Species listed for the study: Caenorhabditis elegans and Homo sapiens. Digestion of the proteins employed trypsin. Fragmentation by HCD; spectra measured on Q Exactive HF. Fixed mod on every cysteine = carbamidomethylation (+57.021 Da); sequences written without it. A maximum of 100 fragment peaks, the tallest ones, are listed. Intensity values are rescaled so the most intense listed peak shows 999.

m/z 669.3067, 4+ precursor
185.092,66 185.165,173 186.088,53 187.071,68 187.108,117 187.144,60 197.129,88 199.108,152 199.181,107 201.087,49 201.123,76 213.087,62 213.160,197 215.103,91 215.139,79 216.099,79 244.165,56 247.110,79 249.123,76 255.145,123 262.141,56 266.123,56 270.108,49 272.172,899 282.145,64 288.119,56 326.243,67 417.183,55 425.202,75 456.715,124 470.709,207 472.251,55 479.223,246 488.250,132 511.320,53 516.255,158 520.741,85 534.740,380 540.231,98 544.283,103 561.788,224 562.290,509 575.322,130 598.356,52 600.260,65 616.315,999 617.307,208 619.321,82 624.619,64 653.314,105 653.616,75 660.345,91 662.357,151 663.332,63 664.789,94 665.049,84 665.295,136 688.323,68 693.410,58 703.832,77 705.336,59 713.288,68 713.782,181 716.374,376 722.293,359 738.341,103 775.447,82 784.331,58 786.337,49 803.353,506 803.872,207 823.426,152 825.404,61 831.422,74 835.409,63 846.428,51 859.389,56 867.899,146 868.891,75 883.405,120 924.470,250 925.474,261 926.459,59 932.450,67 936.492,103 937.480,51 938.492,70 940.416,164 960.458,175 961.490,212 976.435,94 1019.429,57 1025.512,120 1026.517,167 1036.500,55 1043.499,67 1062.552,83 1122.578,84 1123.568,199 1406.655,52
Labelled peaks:
272.172  y2
472.251  y4
619.321  y5
716.374  y6
616.315  y10(2+)
803.872  y13(2+)
867.899  y14(2+)
624.619  y15(3+)
488.250  b4
688.323  b6
803.353  b7
940.416  b8
470.709  b8(2+)
534.740  b9(2+)
600.260  b10(2+)
664.789  b11(2+)
722.293  b12(2+)
653.616  b16(3+)
255.145  y2-NH3
859.389  y14-NH3(2+)
786.337  b7-NH3
713.288  b12-H2O(2+)
713.782  b12-NH3(2+)
1019.429  b17-H2O(2+)
665.049  p-NH3(4+)
185.092  internal DP-CO
187.071  internal AD
201.087  internal EA
213.087  internal DP
266.123  internal HQ
516.255  internal DPFR
665.295  p-NH3(4+)+i
Match: RTTEEADHQMEDPFRDPFAEPR (0.99)
Mods: none
Precursor mass error: +3.7 ppm
Source protein: EGF-like domain-containing protein (gldi-2, Q7JP80)
Location: 864-885
Measured neutral mass: 2673.198 Da
Residues whose order the peaks leave open: R1-E4, E5-A6, P13-D16, A19-E20, P21-R22
Likely also present: VDPTTGLIDYDK (2+), giving b2 215.103, y2 262.141, y3 425.202, y4 540.231, y5 653.314, y7 823.426, y8 924.470, y9 1025.512